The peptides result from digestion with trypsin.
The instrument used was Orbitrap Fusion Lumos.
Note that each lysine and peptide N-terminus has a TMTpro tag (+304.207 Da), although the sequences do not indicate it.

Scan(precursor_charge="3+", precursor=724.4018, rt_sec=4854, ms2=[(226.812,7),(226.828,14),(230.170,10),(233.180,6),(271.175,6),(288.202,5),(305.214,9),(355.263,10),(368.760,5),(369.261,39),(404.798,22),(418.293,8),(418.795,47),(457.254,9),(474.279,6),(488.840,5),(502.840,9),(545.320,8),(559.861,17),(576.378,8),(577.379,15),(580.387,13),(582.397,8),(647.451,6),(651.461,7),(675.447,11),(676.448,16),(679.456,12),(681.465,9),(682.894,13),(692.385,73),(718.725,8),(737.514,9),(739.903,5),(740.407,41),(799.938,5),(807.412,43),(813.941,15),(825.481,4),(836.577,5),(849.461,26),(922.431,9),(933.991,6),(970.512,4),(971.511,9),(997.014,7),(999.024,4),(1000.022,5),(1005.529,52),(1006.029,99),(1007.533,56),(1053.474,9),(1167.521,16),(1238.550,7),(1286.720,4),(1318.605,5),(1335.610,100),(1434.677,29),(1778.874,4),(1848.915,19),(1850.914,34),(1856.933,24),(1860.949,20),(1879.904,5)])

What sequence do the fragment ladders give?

Charge 3+ and m/z 724.4018 put the neutral mass of the precursor at 2170.184 Da.

From the C-terminus, the y series, with water plus one proton (19.018) as its origin:
y2 288.202: +269.184 = a gap that may be L/I + R (this step gives no order)
y3 474.279: +186.077 = W
y4 545.320: +71.041 = A
y5 692.385: +147.065 = F
y6 807.412: +115.027 = D
y7 922.431: +115.019 = D
y8 1053.474: +131.043 = M
y9 1167.521: +114.047 = N
y10 1238.550: +71.029 = A
y11 1335.610: +97.060 = P
y12 1434.677: +99.067 = V
The whole peptide (MH+) lies 736.51 above the last y ion, matching K(+304.21) with the terminal +304.21

b ladder from the N-terminus, baseline proton = 1.007:
b1 737.514: +736.507 = K(+304.21) with the terminal +304.21
b2 836.577: +99.063 = V

That gives KVPANMDDFAW{269.184}; these steps do not settle the rest.

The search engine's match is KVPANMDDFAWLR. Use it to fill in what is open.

269.184: LR, 269.185 by calculation
Total: 2170.185 Da calculated, 2170.184 Da from the precursor.

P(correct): 0.99
Annotation:
mz,ion
271.175,y(2)-NH3
288.202,y(2)
305.214,intact tag
369.261,b(1)++
418.795,b(2)++
457.254,y(3)-NH3
474.279,y(3)
502.840,b(4)++
545.320,y(4)
559.861,b(5)++
682.894,b(7)++
692.385,y(5)
718.725,precursor-NH3+++
737.514,b(1)
740.407,b(8)++
807.412,y(6)
813.941,b(9)++
836.577,b(2)
849.461,b(10)++
922.431,y(7)
933.991,b(11)-NH3++
1053.474,y(8)
1167.521,y(9)
1238.550,y(10)
1335.610,y(11)
1434.677,y(12)